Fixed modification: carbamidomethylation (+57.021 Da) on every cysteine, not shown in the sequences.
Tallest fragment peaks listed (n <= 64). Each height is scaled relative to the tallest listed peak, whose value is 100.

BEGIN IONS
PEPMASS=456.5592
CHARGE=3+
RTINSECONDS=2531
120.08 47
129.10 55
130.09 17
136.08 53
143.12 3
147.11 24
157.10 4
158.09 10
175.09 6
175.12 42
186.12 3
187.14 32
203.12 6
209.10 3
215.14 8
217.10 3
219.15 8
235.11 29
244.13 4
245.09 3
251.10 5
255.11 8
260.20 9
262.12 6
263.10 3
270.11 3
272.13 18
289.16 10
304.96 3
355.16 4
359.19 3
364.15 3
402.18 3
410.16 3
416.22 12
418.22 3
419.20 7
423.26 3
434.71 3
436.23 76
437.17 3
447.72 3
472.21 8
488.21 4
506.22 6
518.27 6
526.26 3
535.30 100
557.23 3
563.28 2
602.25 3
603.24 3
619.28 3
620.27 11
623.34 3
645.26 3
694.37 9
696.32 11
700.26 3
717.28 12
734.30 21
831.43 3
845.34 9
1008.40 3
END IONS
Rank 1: DFKDNNVVFNR
Conf.: high
Competing matches: n/a
PTMs: none
Molecular formula: C60H90N18O19
Precursor error: -5.3 ppm
Share of listed intensity explained: 55%
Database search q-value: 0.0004
From protein: Mitochondrial import inner membrane translocase subunit TIM44 (Timm44, O35857)
Location: 247-257
Taxon: Mus musculus
Measured neutral mass: 1366.656 Da
Order not shown by the fragments: D1-F2, K3-D4
Ions assigned:
m/z 535.30: y_4
m/z 436.23: y_3
m/z 120.08: immonium F
m/z 175.12: y_1
m/z 235.11: a_2
m/z 734.30: b_6
m/z 272.13: y_2-17
m/z 717.28: b_6-17
m/z 620.27: b_5
m/z 158.09: y_1-17
m/z 289.16: y_2
m/z 472.21: internal KDNN
m/z 419.20: y_3-17
m/z 262.12: internal FN
m/z 518.27: y_4-17
m/z 506.22: b_4
m/z 488.21: b_4-18
m/z 244.13: internal KD
m/z 263.10: b_2
m/z 603.24: b_5-17
m/z 418.22: y_3-18
m/z 602.25: b_5-18
m/z 245.09: b_2-18

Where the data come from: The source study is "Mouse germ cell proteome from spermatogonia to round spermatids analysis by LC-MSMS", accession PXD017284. Taxonomy: Mus musculus. Peptides were produced with trypsin as the protease. How were the spectra acquired? On Q Exactive HF, using HCD.